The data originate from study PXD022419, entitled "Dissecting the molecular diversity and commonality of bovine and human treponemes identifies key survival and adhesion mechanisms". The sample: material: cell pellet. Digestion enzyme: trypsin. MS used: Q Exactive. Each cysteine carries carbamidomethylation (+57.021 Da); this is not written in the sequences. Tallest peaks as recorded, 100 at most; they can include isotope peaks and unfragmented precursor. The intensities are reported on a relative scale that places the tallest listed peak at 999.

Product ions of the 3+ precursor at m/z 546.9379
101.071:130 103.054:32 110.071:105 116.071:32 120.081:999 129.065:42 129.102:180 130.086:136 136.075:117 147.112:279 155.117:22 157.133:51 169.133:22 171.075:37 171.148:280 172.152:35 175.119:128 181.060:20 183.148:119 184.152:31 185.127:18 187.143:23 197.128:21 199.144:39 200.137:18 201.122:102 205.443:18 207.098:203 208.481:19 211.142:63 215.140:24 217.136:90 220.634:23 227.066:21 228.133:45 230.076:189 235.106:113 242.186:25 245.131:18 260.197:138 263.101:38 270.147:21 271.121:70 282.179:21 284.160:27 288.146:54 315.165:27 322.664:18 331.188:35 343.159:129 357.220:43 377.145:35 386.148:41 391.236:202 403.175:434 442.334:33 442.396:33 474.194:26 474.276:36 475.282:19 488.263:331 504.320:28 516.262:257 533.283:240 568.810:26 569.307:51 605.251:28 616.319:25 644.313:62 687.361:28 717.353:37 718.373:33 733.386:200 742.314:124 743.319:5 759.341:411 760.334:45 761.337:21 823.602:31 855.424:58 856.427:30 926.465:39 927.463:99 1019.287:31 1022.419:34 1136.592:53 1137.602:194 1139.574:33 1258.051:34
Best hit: MRDIQDFDNIMIK
Estimated confidence: secure, 99%
Modifications: none; Chemical formula: C70H115N19O22S2; Theoretical neutral mass: 1637.7905 Da; Precursor mass error: +0.8 ppm; Share of listed intensity explained: 61%; Cleavages seen: 10 of 12; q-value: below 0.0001; Protein: DNA-directed RNA polymerase subunit beta' (rpoC, A0AA87NRH8); Residues: 1-13; Stretches of unproven order: M1-R2, D8-N9
Peaks accounted for: 120.081 = immonium F, 403.175 = b3, 759.341 = b6, 488.263 = a4, 147.112 = y1, 516.262 = b4, 391.236 = y3, 733.386 = y6, 230.076 = int DN, 129.102 = y1-H2O, 260.197 = y2, 130.086 = y1-NH3, 101.071 = immonium Q, 343.159 = int DNI, 742.314 = b6-NH3, 235.106 = int DF-CO, 217.136 = int IM-CO, 271.121 = b2-NH3, 644.313 = b5, 288.146 = b2, 228.133 = int NI, 386.148 = b3-NH3, 263.101 = int DF, 377.145 = int FDN, 504.320 = y4, 616.319 = a5, 242.186 = y2-H2O, 322.664 = b5(2+), 200.137 = int NI-CO, 245.131 = int IM, 743.319 = b6-NH3 M+1